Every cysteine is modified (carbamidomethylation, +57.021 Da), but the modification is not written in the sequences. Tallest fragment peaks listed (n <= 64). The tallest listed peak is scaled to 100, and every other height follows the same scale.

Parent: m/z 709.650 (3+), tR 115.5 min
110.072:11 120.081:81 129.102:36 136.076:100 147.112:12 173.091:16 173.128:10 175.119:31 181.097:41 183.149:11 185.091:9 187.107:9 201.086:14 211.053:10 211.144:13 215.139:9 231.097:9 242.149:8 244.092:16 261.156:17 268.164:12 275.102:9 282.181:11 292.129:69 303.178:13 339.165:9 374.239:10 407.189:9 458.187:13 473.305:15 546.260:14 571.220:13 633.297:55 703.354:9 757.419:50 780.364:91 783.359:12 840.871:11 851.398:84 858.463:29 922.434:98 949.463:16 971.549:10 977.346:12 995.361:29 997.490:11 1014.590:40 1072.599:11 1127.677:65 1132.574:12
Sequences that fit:
  ETTGSMGDDTPIAAFSNEQR (0.45)
  ETTGSMGDDTPLAAFSNEQR (0.45)
The sequence fits with Ile and with Leu.
Precursor neutral mass: 2125.928 Da
Peak labels, taking the likeliest candidate:
- y8, 922.43
- y6, 780.36
- y7, 851.40
- F immonium, 120.08
- y5, 633.30
- y1, 175.12
- b10, 995.36
- internal-NE, 244.09
- y4, 546.26
- internal-PI, 211.14
- b5-H2O, 458.19
- y2, 303.18
- y10, 1132.57
- b10-H2O, 977.35
- internal-PIA, 282.18
- internal-PI-CO, 183.15
- b2, 231.10

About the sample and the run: Sample details: organism: microbial mat metagenome (Epsilon- and Gammaproteobacteria); material: filamentous microbial biofilm; setting: shallow-water marine gas vent, about 3 m depth; extract: total protein, Laemmli buffer and urea, in-gel trypsin digest; method: label-free nanoLC-MS/MS, C18, Q Exactive HF, data-dependent acquisition. Digest: trypsin.